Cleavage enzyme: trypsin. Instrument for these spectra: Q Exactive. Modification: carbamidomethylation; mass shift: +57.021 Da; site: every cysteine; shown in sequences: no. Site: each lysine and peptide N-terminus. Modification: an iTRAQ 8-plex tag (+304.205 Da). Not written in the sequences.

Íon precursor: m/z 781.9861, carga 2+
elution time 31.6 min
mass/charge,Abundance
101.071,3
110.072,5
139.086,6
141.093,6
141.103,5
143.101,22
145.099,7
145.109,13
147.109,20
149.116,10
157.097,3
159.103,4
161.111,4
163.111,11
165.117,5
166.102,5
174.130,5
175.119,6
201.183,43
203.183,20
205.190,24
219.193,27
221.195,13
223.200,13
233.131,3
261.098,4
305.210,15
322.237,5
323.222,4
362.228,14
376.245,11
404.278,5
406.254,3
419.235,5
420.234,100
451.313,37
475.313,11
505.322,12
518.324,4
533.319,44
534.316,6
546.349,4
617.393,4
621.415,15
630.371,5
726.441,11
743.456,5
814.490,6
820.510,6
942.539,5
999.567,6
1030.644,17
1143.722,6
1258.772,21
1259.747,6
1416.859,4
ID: DLPLAQGIK
ID confidence: 99%
PTMs: only the fixed ones; Elemental formula: C57[13C]14H123N17[15N]2O19; Mass error: -4.9 ppm; Bonds covered: 8 of 8; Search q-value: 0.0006
Fragment ions: 101.071 (immonium Q), 305.210 (intact tag), 420.234 (b1), 451.313 (y1), 505.322 (a2), 533.319 (b2), 621.415 (y3), 630.371 (b3), 743.456 (b4), 814.490 (b5), 820.510 (y5), 942.539 (b6), 999.567 (b7), 1030.644 (y7), 1143.722 (y8)